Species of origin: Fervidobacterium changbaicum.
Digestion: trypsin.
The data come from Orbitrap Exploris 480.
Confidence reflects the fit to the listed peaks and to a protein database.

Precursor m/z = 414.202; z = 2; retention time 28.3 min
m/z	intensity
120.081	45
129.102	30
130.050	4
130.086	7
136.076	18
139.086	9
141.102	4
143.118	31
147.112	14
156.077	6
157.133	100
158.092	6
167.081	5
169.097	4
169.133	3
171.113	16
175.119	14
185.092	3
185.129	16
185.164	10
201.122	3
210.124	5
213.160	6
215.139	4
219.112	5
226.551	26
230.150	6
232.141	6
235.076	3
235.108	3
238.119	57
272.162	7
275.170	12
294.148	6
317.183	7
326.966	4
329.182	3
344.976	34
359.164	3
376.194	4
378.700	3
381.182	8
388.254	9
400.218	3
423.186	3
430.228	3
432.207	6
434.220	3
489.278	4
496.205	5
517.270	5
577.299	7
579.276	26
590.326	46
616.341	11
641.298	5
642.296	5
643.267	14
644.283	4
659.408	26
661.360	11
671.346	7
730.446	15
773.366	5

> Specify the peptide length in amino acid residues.
7 residues long.

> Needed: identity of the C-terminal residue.
Lysine, written K.

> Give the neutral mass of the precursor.
Take the m/z, subtract 1.00728, multiply what remains by 2, and you get 826.389 Da.

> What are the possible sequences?
AIFDSM[Oxidation]K
Chance of being right: 98%

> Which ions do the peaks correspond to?
F immonium (120.081), y1-H2O (129.102), y1-NH3 (130.086), y1 (147.112), a2 (157.133), b2 (185.129), y2-CH4SO (230.150), y2 (294.148), y3-CH4SO (317.183), y3 (381.182), y4-CH4SO (432.207), y4 (496.205), y5-CH4SO (579.276), y5 (643.267)

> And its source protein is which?
ABC transporter substrate-binding protein (CBS1_03705, A0ABX5QR62), residues 368 to 374.